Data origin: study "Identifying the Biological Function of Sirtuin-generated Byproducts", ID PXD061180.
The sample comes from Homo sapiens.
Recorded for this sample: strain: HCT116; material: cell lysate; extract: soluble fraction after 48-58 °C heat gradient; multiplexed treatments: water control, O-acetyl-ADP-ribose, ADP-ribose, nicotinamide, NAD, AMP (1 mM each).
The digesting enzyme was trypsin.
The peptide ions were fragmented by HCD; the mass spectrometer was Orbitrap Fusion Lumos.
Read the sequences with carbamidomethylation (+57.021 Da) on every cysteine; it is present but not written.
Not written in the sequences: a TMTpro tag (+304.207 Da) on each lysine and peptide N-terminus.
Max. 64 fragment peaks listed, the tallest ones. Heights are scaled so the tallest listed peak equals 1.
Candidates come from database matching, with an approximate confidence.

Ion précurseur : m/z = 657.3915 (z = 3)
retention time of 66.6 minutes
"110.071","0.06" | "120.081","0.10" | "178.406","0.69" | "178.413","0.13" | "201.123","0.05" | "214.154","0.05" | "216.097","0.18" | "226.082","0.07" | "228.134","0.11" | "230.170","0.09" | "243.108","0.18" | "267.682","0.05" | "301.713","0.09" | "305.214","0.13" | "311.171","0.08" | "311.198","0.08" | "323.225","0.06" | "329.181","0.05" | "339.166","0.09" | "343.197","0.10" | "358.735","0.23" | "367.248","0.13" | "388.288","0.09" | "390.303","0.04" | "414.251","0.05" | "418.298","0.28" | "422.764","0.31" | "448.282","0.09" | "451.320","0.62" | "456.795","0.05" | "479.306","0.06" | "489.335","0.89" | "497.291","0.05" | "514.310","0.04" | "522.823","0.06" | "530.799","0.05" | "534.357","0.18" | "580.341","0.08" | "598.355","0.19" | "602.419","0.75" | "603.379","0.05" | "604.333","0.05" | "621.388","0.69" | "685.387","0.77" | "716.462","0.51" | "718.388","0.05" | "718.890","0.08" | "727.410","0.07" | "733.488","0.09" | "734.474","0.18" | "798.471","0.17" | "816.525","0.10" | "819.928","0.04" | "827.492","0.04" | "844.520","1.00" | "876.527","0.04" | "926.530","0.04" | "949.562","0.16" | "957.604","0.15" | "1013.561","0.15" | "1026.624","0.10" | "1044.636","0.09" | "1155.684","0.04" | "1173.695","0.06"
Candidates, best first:
1. LALNQISQISM[+15.9949]K (confidence 99%)
Modifications: oxidation on M11 | Molecular formula: C74[13C]14H154N18[15N]4O25S | Intensity explained: 71% | Protein's organism: Homo sapiens | Observed mass: 1969.153 Da | Residues the ladder does not order: none
Labelled peaks: 451.320 [y1], 598.355 [y2], 685.387 [y3], 343.197 [y3^2], 798.471 [y4], 926.530 [y5], 1013.561 [y6], 418.298 [b1], 489.335 [b2], 602.419 [b3], 716.462 [b4], 844.520 [b5], 957.604 [b6], 1044.636 [b7], 534.357 [y2-CH4SO], 580.341 [y2-H2O], 621.388 [y3-CH4SO], 311.198 [y3-CH4SO^2], 734.474 [y4-CH4SO], 949.562 [y6-CH4SO], 827.492 [b5-NH3], 1026.624 [b7-H2O], 390.303 [a1], 816.525 [a5], 201.123 [internal IS], 216.097 [internal SQ], 228.134 [internal LN], 243.108 [internal NQ], 311.171 [internal QIS-H2O], 329.181 [internal QIS], 305.214 [cleaved tag]